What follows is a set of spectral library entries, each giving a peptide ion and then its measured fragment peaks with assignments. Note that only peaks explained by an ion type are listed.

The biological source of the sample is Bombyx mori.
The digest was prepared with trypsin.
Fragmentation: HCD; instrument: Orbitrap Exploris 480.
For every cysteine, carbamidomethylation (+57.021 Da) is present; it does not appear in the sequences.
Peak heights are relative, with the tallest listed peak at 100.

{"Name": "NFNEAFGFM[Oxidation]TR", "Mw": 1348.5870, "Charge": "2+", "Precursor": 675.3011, "mz": [175.119, 234.124, 262.119, 276.168, 315.130, 359.137, 376.163, 563.296, 570.271, 627.293, 710.364, 774.368, 781.401, 845.405, 910.442, 974.443, 1024.488, 1088.485], "intensity": [40, 100, 43, 10, 12, 11, 12, 31, 8, 40, 46, 53, 45, 38, 28, 14, 53, 22], "assignment": ["y1", "a2", "b2", "y2", "NEA internal", "b3-NH3", "b3", "y5-CH4SO", "y4", "y5", "y6-CH4SO", "y6", "y7-CH4SO", "y7", "y8-CH4SO", "y8", "y9-CH4SO", "y9"]}
Reliability: 99%

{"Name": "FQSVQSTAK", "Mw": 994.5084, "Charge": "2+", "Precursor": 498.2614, "mz": [120.081, 129.103, 130.087, 147.113, 159.113, 187.109, 198.088, 216.099, 218.151, 259.109, 276.135, 315.168, 319.199, 406.231, 415.724, 462.237, 489.746, 516.281, 517.265, 534.290, 633.359, 702.380, 720.391, 831.426, 848.456], "intensity": [100, 10, 5, 9, 2, 3, 2, 2, 4, 9, 11, 4, 5, 11, 5, 2, 2, 2, 5, 9, 6, 3, 43, 12, 4], "assignment": ["imm(F)", "y1-H2O", "y1-NH3", "y1", "SV-CO internal", "SV internal", "QS-H2O internal", "QS internal", "y2", "b2-NH3", "b2", "QSV internal", "y3", "y4", "y8-H2O++", "b4", "precursor-NH3++", "y5-H2O", "y5-NH3", "y5", "y6", "y7-H2O", "y7", "y8-NH3", "y8"]}
Reliability: 99%

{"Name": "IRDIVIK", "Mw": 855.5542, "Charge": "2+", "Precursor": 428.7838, "mz": [129.103, 130.087, 147.113, 242.187, 253.167, 260.197, 368.195, 385.220, 470.312, 498.305, 569.379, 597.373, 682.464, 710.458], "intensity": [66, 52, 73, 5, 4, 21, 4, 15, 7, 43, 35, 100, 32, 26], "assignment": ["y1-H2O", "y1-NH3", "y1", "y2-H2O", "b2-NH3", "y2", "b3-NH3", "b3", "a4", "b4", "a5", "b5", "a6", "b6"]}
Reliability: 90%